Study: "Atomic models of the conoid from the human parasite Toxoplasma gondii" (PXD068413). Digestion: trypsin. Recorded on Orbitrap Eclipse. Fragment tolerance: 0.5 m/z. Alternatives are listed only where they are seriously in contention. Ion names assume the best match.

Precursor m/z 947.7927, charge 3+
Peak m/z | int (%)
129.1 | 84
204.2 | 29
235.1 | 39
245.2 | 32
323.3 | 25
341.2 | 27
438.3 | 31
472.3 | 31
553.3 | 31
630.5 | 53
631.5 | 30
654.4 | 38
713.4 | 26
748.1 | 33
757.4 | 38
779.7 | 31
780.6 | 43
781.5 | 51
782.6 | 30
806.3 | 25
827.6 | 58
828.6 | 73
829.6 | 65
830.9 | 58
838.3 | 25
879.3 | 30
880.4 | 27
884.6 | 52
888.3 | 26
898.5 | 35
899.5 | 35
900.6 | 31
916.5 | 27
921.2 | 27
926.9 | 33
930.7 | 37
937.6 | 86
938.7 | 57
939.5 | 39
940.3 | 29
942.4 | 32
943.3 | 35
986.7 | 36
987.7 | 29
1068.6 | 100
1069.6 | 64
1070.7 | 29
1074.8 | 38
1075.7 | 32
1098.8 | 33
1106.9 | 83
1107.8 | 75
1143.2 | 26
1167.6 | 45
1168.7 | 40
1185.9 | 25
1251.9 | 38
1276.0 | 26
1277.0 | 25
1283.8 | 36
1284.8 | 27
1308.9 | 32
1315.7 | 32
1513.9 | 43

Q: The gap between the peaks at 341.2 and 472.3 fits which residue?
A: Taking the difference yields 131.1, in agreement with methionine (M), residue mass 131.0.

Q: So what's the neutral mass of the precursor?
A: 2840.356 Da, from (m/z − 1.00728) × 3.

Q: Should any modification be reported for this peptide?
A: Affirmative: oxidation on M14.

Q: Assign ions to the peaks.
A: y(9) 1068.6 | y(8) 937.6 | y(19) 2+ 1106.9 | y(9) isotope 1069.6 | y(8) isotope 938.7 | b(6) 630.5 | y(6) 781.5 | y(10) 1167.6 | y(10) isotope 1168.7 | b(12) 1283.8 | y(4) 553.3 | y(3) 438.3 | b(4) 472.3 | y(6) isotope 782.6 | b(3) 341.2 | b(12) isotope 1284.8 | y(15) 2+ 888.3 | b(3)-H2O 323.3 | y(21) 2+ 1185.9 | b(15) 2+ 838.3

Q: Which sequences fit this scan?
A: KVIMSAPPKDDTPM[+15.9949]FVMGVNNDQYK
Estimated probability: 0.95
Not ruled out: none

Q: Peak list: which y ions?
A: y3, y4, y6, y8, y9, y10, y15, y19 and y21.

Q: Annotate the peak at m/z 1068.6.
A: You are looking at y(9) at m/z 1068.6, which corresponds to the last 9 residues (MGVNNDQYK), charge 1+.

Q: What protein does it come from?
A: Glyceraldehyde-3-phosphate dehydrogenase (GAPDH1, A0A125YJ40), residues 266 to 290.

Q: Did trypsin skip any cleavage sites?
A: 2, on the C-terminal side of K1 and K9.